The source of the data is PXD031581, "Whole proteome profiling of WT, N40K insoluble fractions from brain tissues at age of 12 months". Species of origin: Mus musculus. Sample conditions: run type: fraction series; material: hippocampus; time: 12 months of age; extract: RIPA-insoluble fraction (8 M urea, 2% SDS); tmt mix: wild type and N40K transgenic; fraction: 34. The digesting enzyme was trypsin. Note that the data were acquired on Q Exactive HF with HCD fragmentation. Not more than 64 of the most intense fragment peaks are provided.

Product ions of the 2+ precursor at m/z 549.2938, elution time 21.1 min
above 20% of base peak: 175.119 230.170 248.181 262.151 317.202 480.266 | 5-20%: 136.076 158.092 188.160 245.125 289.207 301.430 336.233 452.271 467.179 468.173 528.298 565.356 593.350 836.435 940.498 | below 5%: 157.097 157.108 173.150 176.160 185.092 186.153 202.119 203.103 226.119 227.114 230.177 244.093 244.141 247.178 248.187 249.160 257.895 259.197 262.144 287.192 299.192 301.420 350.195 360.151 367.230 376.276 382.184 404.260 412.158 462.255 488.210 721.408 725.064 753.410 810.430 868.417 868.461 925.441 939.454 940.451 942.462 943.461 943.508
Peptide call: [TMT6plex]-SYIQDSR
Confidence: tentative, 60%
Other candidates: [TMT6plex]-SYLQDSR - tentative, 40%
Measured neutral mass: 1096.573 Da
Peak annotations, assuming the first: Imm-Y 136.076 | y_1-H2O 157.108 | y_1-NH3 158.092 | y_1 175.119 | whole tag 230.170 | int QD 244.093 | y_2-H2O 244.141 | y_2-NH3 245.125 | y_2 262.151 | a_1 289.207 | b_1 317.202 | y_3-NH3 360.151 | a_2 452.271 | b_2-H2O 462.255 | b_2 480.266 | y_4-NH3 488.210 | a_3 565.356 | b_3 593.350 | b_4 721.408 | b_5 836.435